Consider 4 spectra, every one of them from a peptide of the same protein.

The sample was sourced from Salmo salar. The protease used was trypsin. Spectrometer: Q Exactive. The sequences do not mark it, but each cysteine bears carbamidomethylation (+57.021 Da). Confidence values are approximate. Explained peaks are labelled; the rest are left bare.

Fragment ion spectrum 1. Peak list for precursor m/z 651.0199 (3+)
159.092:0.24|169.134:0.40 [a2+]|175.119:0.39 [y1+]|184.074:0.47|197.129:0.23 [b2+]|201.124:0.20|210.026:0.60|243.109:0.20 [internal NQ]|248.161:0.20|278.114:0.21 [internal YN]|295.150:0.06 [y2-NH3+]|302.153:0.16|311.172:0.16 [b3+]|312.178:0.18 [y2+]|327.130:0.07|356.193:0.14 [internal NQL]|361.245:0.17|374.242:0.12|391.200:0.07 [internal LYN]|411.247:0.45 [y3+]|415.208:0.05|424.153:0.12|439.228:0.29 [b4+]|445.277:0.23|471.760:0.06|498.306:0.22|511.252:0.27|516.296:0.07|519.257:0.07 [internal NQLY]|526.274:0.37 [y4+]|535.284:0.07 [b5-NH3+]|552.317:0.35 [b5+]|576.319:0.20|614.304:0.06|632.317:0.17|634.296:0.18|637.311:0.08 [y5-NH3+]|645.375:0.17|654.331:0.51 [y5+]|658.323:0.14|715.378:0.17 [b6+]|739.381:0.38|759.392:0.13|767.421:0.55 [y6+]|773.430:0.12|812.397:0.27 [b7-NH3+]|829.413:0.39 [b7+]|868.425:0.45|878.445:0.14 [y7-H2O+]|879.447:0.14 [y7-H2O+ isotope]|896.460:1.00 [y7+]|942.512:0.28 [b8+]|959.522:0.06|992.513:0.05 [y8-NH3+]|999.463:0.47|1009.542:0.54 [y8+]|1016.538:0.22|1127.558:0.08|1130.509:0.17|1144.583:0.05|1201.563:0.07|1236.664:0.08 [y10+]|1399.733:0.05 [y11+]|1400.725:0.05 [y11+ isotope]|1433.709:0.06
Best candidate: PVNQLYNIIELQDVHR
Match probability: 0.99
Alternative assignments: none close

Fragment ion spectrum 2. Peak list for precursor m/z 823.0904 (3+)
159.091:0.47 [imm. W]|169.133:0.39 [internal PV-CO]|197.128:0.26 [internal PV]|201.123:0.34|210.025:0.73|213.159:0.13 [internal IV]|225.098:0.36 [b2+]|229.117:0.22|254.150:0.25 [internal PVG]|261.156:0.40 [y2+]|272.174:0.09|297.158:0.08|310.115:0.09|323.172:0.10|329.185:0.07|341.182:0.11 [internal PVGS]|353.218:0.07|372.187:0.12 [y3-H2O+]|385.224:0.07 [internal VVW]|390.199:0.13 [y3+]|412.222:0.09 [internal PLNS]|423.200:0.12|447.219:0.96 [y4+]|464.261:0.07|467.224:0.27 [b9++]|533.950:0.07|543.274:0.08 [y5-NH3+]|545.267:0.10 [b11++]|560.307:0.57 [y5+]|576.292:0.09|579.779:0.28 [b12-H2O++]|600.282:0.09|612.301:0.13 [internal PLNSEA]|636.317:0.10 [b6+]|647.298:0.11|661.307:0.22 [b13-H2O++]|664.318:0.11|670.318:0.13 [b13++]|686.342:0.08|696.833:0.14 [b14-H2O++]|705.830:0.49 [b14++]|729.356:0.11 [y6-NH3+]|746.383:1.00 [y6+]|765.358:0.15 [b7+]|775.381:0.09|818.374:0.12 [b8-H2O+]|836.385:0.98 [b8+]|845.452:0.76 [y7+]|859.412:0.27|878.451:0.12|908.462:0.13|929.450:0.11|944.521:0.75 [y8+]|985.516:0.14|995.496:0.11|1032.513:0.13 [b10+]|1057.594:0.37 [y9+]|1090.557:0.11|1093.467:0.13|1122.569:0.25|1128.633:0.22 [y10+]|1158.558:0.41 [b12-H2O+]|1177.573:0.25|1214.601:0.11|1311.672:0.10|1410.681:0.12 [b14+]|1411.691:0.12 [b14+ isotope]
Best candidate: SHPLNSEAPVGSYAIVVWIGENK
Match probability: 0.99
Alternative assignments: none close

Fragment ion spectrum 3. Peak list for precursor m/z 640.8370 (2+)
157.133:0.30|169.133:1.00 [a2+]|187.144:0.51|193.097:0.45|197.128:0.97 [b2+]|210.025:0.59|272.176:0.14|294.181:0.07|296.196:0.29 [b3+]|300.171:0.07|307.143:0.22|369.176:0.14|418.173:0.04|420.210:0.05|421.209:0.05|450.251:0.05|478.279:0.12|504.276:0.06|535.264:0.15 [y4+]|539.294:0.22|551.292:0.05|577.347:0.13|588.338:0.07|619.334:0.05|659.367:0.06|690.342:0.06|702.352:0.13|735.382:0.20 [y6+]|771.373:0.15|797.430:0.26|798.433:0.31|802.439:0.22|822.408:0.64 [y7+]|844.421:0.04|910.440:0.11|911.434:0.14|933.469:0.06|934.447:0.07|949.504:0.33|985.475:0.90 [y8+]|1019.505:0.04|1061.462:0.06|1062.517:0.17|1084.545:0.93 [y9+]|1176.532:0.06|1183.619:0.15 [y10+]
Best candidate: PVVYSSLSCLR
Match probability: 0.99
Alternative assignments: none close

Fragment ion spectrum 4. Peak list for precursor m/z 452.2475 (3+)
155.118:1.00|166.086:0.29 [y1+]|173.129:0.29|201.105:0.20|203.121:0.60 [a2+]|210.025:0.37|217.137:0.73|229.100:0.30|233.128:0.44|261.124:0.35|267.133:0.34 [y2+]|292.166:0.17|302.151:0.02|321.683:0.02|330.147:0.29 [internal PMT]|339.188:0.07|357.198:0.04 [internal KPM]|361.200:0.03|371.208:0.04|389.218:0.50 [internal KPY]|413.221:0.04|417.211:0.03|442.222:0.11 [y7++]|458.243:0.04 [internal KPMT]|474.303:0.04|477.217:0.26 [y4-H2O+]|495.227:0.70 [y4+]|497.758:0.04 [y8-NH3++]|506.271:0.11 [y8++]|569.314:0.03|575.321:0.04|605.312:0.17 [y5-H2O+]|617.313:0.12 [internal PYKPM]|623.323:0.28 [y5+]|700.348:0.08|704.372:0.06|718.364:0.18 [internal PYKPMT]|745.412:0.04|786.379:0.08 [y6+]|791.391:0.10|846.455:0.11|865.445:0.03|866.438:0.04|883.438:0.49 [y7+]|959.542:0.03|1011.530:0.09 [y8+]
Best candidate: VMIKPYKPMTF
Match probability: 0.99
Alternative assignments: none close

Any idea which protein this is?
Alpha-2-macroglobulin (LOC106580921, A0A1S3NRT6).

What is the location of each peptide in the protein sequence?
VMIKPYKPMTF (118-128), PVNQLYNIIELQDVHR (155-170), SHPLNSEAPVGSYAIVVWIGENK (189-211), PVVYSSLSCLR (1130-1140).

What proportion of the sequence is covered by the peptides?
Together they cover 61 out of 1461 residues (4%).